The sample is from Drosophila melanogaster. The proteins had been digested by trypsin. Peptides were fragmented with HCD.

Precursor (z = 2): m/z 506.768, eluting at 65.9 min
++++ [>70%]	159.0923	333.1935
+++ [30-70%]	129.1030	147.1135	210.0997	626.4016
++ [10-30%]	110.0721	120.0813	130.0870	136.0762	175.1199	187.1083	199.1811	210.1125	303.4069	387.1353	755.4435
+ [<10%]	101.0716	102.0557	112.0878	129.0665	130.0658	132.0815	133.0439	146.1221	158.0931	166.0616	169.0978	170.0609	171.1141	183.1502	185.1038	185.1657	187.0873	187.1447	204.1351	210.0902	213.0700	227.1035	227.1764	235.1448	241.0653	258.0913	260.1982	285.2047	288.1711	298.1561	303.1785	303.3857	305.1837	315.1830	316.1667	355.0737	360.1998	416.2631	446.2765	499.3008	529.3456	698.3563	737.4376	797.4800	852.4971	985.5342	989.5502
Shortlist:
1) C(cam)PEPILQR - 0.99
Elemental formula: C43H73N13O13S; Calculated monoisotopic mass: 1011.5172 Da; Share of listed intensity explained: 18%; Backbone bonds with an ion: 7 of 7; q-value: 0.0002; Taxon: Drosophila melanogaster; Neutral mass: 1011.521 Da; Order not fixed by the main ion series: none
Peak identities: 626.40: y5+, 175.12: y1+, 387.14: b3+, 755.44: y6+, 416.26: y3+, 133.04: a1+, 258.09: b2+, 102.06: immonium E, 101.07: immonium Q, 303.18: y2+, 852.50: y7+, 158.09: y1-NH3+, 112.09: immonium R-NH3, 737.44: y6-H2O+, 529.35: y4+